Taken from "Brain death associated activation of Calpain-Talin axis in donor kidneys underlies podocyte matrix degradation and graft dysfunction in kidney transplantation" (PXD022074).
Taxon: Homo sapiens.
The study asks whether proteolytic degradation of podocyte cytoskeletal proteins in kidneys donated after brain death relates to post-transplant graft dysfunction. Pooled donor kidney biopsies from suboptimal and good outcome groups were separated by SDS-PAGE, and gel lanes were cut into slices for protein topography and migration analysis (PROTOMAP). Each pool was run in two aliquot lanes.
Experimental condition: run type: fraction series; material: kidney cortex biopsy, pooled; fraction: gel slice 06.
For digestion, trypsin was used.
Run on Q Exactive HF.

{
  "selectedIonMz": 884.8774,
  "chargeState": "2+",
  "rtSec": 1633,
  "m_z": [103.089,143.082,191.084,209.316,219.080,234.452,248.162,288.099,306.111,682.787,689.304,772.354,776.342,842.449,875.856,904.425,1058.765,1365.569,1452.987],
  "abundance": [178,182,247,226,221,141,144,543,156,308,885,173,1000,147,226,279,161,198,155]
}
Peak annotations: 776.342 [y7], 689.304 [y6], 288.099 [b3-H2O], 682.787 [y12++], 904.425 [y8], 191.084 [a2], 875.856 [precursor-H2O++], 219.080 [b2], 306.111 [b3]
Interpretation: SMSVDETDKSPC[Carbamidomethyl]EAGR
How sure: strong, 90%
Mods: carbamidomethylation on C12; Monoisotopic mass: 1767.7404 Da; Precursor error: -0.1 ppm; Matched intensity: 69%; Bonds covered: 6 of 15; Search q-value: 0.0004; Order not shown by the fragments: S1-M2, D5-D8, P11-R16